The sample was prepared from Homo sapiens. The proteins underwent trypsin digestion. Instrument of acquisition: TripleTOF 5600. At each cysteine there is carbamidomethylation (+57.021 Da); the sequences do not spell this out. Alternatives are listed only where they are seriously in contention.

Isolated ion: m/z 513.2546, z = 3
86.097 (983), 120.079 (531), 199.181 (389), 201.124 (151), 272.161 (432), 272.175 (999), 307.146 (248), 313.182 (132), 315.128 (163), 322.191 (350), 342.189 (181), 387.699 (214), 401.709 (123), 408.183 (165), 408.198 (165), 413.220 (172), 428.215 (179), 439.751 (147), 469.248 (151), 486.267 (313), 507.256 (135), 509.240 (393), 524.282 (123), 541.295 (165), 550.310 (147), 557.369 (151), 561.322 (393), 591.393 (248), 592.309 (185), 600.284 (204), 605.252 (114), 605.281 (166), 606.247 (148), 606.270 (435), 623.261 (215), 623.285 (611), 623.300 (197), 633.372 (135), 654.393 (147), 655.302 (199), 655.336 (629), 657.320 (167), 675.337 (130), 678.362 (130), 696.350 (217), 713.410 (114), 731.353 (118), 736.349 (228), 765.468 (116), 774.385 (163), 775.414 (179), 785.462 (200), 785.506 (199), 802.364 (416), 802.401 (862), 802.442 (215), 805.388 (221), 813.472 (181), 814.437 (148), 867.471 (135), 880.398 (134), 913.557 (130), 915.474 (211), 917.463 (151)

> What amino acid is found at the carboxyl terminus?
K, that is, lysine.

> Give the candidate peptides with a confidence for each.
* ALHFGEFLNTTCK, probability 99%

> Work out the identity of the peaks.
86.097: Imm-L/I
802.401: b7
655.336: b6
623.285: y5
120.079: Imm-F
509.240: y4
322.191: b3
307.146: y2
915.474: b8
600.284: y10-NH3^2
605.281: y5-H2O
408.198: y3
469.248: b4
606.247: y5-NH3
507.256: prec-H2O^3

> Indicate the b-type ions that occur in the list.
b3, b4, b6, b7 and b8.

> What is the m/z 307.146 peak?
m/z 307.146 corresponds to y2, i.e. the last 2 residues (CK), charge 1+.

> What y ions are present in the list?
y2, y3, y4 and y5.

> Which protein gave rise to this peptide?
Maestro heat-like repeat-containing protein family member 1 (MROH1, Q8NDA8), residues 1543 to 1555.